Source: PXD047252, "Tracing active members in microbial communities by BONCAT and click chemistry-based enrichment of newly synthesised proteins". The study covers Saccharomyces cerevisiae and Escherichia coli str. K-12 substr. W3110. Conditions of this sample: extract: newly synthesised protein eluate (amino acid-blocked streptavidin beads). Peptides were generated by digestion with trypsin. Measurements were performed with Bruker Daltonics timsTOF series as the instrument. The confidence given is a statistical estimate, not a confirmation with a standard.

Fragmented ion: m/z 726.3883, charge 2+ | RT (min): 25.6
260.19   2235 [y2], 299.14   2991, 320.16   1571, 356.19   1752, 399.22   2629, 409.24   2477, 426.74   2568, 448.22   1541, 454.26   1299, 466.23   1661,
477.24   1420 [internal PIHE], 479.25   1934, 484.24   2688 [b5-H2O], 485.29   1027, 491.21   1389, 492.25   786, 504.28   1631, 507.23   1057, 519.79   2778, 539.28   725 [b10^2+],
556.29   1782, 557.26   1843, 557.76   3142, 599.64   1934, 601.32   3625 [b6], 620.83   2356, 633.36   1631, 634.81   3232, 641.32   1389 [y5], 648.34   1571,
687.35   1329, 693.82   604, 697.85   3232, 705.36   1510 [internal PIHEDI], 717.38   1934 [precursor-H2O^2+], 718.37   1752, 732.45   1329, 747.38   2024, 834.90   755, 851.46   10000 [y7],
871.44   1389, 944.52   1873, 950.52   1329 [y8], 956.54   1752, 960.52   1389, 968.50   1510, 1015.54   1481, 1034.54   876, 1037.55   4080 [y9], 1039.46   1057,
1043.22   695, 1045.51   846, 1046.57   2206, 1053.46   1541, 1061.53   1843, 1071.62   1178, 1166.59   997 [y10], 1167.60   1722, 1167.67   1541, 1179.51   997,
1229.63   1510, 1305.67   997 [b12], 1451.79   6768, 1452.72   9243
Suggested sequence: SVVESVPIHEDIK (prob. 0.99)
Error: -3.2 ppm | Cleavages seen: 8 of 12 | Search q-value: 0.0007 | Protein's organism: Escherichia coli | Cleavage: one end was not made by the enzyme | Stretches of unproven order: S1-V3, P7-I8, H9-E10